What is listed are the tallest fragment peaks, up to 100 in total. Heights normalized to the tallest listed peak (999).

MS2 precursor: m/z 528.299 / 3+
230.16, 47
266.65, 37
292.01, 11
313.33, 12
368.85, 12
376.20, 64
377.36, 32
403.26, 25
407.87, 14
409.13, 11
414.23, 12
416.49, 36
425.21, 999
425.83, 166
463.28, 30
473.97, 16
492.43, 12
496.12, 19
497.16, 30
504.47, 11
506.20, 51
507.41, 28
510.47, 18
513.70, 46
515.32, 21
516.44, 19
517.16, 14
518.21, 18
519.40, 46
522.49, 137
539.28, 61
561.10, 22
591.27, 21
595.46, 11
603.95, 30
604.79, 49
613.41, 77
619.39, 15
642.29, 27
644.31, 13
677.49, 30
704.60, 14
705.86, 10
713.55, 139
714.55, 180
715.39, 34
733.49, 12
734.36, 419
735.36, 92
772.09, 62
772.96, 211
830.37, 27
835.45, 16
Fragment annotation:
- y1, 376.20
- y2++, 266.65
- y5++, 425.21
- y7++, 539.28
- y8++, 603.95
- b2, 506.20
- b4, 734.36
- y2-NH3, 515.32
- a3, 591.27
- precursor-H2O+++, 522.49
- b4 isotope, 735.36
First choice: (tmt)-FELDTSERK(tmt), 99%
Mods: a TMT 6/10/11-plex tag on the N-terminus and a TMT 6/10/11-plex tag on K9; Formula: C64[13C]8H117N15[15N]2O22; Monoisotopic mass: 1581.8768 Da; Cleavages seen: 5 of 8; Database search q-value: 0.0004; Protein match: Dolichyl-diphosphooligosaccharide--protein glycosyltransferase subunit 2 (RPN2, P04844); Organism: Homo sapiens; Measured neutral mass: 1581.875 Da; Residues the ladder does not order: L3-D4, T5-E7

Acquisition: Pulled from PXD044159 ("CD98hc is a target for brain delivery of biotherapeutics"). The sample was sourced from Homo sapiens. Digestion enzyme: trypsin. Spectra from Orbitrap Fusion, fragmentation method CID. Fragment m/z values are accurate only to about 0.5.